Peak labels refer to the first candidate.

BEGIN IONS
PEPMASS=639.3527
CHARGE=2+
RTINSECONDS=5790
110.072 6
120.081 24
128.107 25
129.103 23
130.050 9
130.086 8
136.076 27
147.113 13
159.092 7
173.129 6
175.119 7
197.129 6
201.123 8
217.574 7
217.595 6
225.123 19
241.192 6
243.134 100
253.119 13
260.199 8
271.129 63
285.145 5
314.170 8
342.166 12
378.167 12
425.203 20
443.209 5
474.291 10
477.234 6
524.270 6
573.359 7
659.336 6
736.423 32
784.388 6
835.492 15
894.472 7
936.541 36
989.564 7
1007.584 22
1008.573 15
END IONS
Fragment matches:
m/z 147.11: y1 +K
m/z 260.20: y2 +L
m/z 474.29: y4 +DV
m/z 573.36: y5 +V
m/z 736.42: y6 +Y
m/z 835.49: y7 +V
m/z 936.54: y8 +T
m/z 1007.58: y9 +A
m/z 271.13: b2 +(ac)-DL
m/z 342.17: b3 +A
m/z 443.21: b4 +T
m/z 129.10: y1-18
m/z 130.09: y1-17
m/z 989.56: y9-18
m/z 253.12: b2-18
m/z 425.20: b4-18
m/z 524.27: b5-18
m/z 130.05: a1
m/z 243.13: a2
m/z 314.17: a3
m/z 173.13: TV-28 internal
m/z 201.12: TV internal
m/z 378.17: YVD internal
m/z 477.23: VYVD internal
m/z 136.08: imm Y
Best candidate: (ac)-DLATVYVDVLK
Confidence in the match: likely
Precursor neutral mass: 1276.691 Da

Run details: Species: Homo sapiens. Sample conditions: material: wound fluid; clinical group: fingertip amputation wound; treatment: silicone finger cap. Proteins were cut into peptides with trypsin. Spectra were acquired on Q Exactive HF.